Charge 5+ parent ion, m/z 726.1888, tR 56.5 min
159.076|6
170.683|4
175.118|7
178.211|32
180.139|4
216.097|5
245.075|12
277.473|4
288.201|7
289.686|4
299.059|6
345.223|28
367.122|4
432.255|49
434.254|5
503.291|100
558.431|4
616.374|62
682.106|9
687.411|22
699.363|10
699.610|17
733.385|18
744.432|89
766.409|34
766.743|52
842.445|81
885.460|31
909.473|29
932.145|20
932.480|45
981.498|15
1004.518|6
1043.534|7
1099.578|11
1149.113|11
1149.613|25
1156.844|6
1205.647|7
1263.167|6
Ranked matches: {"VATGRDFDSLGQLKRPDEVLVLDEASAGALASGLR": 0.90}
Mods: none; Calculated monoisotopic mass: 3625.9064 Da; Explained intensity: 75%; Bond coverage: 13 of 34; Protein: DNA topoisomerase 1 (topA, A0R5D9); Residues: 248-282
Annotation: y5 = 503.29; y8 = 744.43; b23(3+) = 842.45; y6 = 616.37; b21(3+) isotope = 766.74; y4 = 432.26; b21(3+) = 766.41; b24(3+) = 885.46; y3 = 345.22; b21(2+) isotope = 1149.61; y7 = 687.41; b20(3+) = 733.39; int DE = 245.08; b20(2+) = 1099.58; b21(2+) = 1149.11; y1 = 175.12; b22(2+) = 1205.65; y2 = 288.20; b29(3+) = 1004.52; int TG = 159.08; b23(2+) = 1263.17; int SAG = 216.10

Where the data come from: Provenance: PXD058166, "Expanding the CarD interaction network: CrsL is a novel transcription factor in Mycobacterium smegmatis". In terms of species, the sample is from Mycolicibacterium smegmatis. Sample conditions: material: cells; genotype: wild type (untagged); time: exponential phase (6 h); medium: Middlebrook 7H9 with 0.2% glycerol and 0.05% Tween 80; extract: anti-FLAG immunoprecipitation eluate. Enzyme: trypsin. Fragmentation: HCD; instrument: Orbitrap Fusion Lumos.